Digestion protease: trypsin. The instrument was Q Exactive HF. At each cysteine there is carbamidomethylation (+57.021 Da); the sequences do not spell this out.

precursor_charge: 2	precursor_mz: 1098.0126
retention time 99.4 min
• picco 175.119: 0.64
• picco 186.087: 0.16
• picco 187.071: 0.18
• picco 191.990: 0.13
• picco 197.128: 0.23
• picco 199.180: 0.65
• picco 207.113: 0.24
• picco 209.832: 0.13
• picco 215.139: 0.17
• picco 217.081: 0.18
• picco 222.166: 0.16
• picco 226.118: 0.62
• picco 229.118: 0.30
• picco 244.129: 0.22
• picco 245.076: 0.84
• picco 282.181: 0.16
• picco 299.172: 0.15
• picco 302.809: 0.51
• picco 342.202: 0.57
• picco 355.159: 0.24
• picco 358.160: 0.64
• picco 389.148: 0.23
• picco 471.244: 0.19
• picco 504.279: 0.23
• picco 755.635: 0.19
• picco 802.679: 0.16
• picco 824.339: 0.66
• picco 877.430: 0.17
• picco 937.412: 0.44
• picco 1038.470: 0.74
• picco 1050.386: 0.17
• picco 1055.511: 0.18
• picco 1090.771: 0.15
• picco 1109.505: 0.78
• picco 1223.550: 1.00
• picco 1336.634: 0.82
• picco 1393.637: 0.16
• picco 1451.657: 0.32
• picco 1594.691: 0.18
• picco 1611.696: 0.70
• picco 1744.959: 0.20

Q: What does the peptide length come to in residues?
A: It contains 18 residues.

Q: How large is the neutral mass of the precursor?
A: The neutral mass is 2194.011 Da, from (m/z − 1.00728) × 2.

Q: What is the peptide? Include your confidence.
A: ILDEICDLNATICCLSER
Chance of being right: 0.99

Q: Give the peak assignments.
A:
175.119,y1
186.087,internal-NA
197.128,internal-TI-18
199.180,a2
215.139,internal-TI
217.081,internal-SE
229.118,internal-LD
245.076,internal-DE
299.172,internal-LNA
342.202,b3
358.160,internal-LDE
389.148,internal-ICD
471.244,b4
504.279,y4
824.339,y6
1038.470,y8
1109.505,y9
1223.550,y10
1336.634,y11
1451.657,y12
1611.696,y13

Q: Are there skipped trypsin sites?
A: It has none.

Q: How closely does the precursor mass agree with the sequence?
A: Expected m/z 1098.0107; deviation +1.7 ppm.

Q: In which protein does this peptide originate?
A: Porphobilinogen deaminase (HEM3, P28789), residues 224 to 241.